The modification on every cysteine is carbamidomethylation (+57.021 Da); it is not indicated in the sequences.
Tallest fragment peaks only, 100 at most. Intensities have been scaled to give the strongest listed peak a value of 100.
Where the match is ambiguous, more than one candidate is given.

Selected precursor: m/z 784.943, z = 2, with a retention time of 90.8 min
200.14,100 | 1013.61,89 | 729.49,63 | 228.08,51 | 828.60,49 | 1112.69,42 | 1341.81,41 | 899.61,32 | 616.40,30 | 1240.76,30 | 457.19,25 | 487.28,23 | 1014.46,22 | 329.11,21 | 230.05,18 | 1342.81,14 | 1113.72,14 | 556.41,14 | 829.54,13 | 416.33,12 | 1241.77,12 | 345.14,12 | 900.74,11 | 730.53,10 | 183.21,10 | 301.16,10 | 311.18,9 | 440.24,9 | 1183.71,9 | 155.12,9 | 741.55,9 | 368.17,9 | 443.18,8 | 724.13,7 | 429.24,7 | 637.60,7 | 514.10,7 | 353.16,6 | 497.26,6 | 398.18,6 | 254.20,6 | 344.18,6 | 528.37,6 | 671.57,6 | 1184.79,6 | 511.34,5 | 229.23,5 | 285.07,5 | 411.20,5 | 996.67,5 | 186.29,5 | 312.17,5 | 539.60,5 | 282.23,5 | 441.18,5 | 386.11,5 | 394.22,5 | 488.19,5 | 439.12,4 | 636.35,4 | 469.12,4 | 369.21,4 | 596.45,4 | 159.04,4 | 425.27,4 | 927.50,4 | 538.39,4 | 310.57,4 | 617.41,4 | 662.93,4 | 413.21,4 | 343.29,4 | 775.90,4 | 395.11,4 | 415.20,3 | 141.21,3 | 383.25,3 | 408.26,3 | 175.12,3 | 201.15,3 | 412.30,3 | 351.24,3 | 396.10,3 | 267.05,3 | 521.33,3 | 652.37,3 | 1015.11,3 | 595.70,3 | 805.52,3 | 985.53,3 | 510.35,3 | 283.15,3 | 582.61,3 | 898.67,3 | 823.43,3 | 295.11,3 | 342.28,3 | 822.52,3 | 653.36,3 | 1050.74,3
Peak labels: 175.12 y1+ +R, 345.14 y3+ +GL, 416.33 y4+ +A, 487.28 y5+ +A, 616.40 y6+ +E, 729.49 y7+ +I, 828.60 y8+ +V, 899.61 y9+ +A, 1013.61 y10+ +N, 1112.69 y11+ +V, 1183.71 y12+ +A, 1240.76 y13+ +G, 1341.81 y14+ +T, 228.08 b2+ +NI, 329.11 b3+ +T, 457.19 b5+ +GA, 556.41 b6+ +V, 741.55 b8+ +NA, 996.67 y10-NH3+, 311.18 b3-H2O+, 368.17 b4-H2O+, 440.24 b5-NH3+, 538.39 b6-H2O+, 652.37 b7-H2O+, 822.52 b9-H2O+, 823.43 b9-NH3+, 200.14 a2+, 301.16 a3+, 429.24 a5+, 528.37 a6+, 488.19 y5+ isotope, 617.41 y6+ isotope, 730.53 y7+ isotope, 829.54 y8+ isotope, 900.74 y9+ isotope, 1014.46 y10+ isotope, 1113.72 y11+ isotope, 1184.79 y12+ isotope, 1241.77 y13+ isotope, 1342.81 y14+ isotope
Suggested sequence: NITGAVNAVIEAAGLR, near certain
Modifications: none
Chemical formula: C67H117N21O22
Calculated mass: 1567.8682 Da
Share of listed intensity explained: 75%
Bonds covered: 13 of 15
From protein: Nucleoside diphosphate kinase (ndk, A9W4A4)
Residues: 18-33
Protein's organism: Methylorubrum extorquens
Measured neutral mass: 1567.871 Da

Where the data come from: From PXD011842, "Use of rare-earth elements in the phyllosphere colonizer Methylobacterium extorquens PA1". Sample origin: Methylorubrum extorquens PA1. Sample conditions: strain: PA1; material: bacterial cells. The proteins were cleaved with trypsin. Run on Orbitrap Fusion, fragmented with HCD. Fragment masses are of low resolution, good to about 0.5 m/z.